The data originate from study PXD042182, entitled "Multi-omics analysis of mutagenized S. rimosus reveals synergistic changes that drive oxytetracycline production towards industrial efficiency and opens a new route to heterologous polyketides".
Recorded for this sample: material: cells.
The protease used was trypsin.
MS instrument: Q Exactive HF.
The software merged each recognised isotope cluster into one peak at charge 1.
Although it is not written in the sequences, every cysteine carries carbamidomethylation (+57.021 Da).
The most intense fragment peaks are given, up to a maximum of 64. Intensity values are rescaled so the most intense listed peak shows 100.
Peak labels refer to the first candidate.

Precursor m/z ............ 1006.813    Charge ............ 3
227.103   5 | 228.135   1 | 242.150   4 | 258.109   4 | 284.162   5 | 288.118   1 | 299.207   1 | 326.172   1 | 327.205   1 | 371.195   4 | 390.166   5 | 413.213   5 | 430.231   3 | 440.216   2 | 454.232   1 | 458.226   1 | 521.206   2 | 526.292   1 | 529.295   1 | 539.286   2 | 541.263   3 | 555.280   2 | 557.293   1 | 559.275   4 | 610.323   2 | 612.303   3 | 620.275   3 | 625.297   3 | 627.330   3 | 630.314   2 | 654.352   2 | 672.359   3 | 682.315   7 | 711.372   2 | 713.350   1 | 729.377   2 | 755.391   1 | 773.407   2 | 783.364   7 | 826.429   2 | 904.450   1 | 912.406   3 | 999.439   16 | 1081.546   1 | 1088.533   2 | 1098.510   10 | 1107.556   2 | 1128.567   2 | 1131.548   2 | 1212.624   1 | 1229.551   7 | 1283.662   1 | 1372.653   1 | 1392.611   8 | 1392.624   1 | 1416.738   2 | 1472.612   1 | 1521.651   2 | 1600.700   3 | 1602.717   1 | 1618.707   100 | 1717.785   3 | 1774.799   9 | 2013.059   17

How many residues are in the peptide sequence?
Number of residues: 28.

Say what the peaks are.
{"y3 +HEK": 413.21, "y5 +PD": 625.30, "y6 +G": 682.32, "y7 +T": 783.36, "y8 +E": 912.41, "y9 +S": 999.44, "y10 +V": 1098.51, "y11 +M": 1229.55, "y12 +Y": 1392.61, "y13 +E": 1521.65, "y14 +P": 1618.71, "y15 +V": 1717.79, "y16 +G": 1774.80, "b4": 430.23, "b5 +E": 559.28, "b6 +L": 672.36, "b7 +T": 773.41, "b11": 1131.55, "y14-H2O": 1600.70, "b3-H2O": 284.16, "b5-H2O": 541.26, "b6-H2O": 654.35, "b7-H2O": 755.39, "b8-H2O": 826.43, "b13-H2O": 1283.66, "int. PE": 227.10, "int. GLG": 228.14, "int. LQ": 242.15, "int. QE": 258.11, "int. TEG": 288.12, "int. VPE": 326.17, "int. GLGV": 327.21, "int. LQE": 371.20, "int. PEY": 390.17, "int. SLQE": 458.23, "int. PEYM": 521.21, "int. PEYMV": 620.28}

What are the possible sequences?
- TSLQELTATEGLGVPEYMVSETGPDHEK - secure, 99%

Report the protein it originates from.
Ribonuclease 3 (rnc, A0ABY3YYC7), residues 180 to 207.

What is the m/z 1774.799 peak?
m/z 1774.799 represents y16, namely the last 16 residues (GVPEYMVSETGPDHEK), charge 1+.

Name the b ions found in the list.
b4, b5, b6, b7 and b11.

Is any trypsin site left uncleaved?
Missed sites: 0.